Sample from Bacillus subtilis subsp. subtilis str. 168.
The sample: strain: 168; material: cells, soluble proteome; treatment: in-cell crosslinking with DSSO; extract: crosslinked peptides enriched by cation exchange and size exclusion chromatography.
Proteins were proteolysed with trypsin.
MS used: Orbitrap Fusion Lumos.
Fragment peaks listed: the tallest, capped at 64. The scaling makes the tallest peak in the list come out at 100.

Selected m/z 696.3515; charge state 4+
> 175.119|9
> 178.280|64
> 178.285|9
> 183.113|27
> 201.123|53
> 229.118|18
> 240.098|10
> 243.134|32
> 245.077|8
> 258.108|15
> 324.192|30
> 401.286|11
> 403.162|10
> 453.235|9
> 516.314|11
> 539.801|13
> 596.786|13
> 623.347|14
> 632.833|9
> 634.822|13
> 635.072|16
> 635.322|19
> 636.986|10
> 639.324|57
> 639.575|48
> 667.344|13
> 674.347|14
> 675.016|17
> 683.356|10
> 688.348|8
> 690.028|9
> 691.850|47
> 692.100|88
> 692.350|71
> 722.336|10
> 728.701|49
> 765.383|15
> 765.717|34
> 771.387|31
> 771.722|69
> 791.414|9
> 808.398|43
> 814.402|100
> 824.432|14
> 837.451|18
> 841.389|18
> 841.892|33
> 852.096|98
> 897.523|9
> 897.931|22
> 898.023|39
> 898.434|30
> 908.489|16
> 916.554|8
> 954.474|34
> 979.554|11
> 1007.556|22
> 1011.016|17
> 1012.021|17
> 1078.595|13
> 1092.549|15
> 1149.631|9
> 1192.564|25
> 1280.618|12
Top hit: EVLEQYLLLTHNHPDYWDDLLR - 99%
Mods: none
Matched intensity: 66%
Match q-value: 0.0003
Taxon: Bacillus subtilis
Neutral mass: 2781.377 Da
Order not shown by the fragments: E1-V2, T10-H11, N12-H13, P14-D18
Peaks accounted for: 814.402: y19³⁺, 852.096: y20³⁺, 692.100: p-NH3⁴⁺, 692.350: p-NH3⁴⁺ 13C, 771.722: y18³⁺ 13C, 639.324: y20⁴⁺, 201.123: a2, 728.701: y17³⁺, 639.575: y20⁴⁺ 13C, 691.850: p-H2O⁴⁺, 954.474: y15²⁺, 841.892: y13²⁺ 13C, 243.134: int(LE), 771.387: y18³⁺, 324.192: b3-H2O, 898.434: y14²⁺ 13C, 1192.564: y9, 897.931: y14²⁺, 229.118: b2, 841.389: y13²⁺, 1011.016: y16²⁺, 1092.549: y17²⁺, 258.108: int(EQ), 674.347: y16³⁺, 596.786: y9²⁺, 401.286: y3, 516.314: y4, 722.336: y11²⁺, 240.098: int(EQ-H2O), 453.235: b4-H2O, 175.119: y1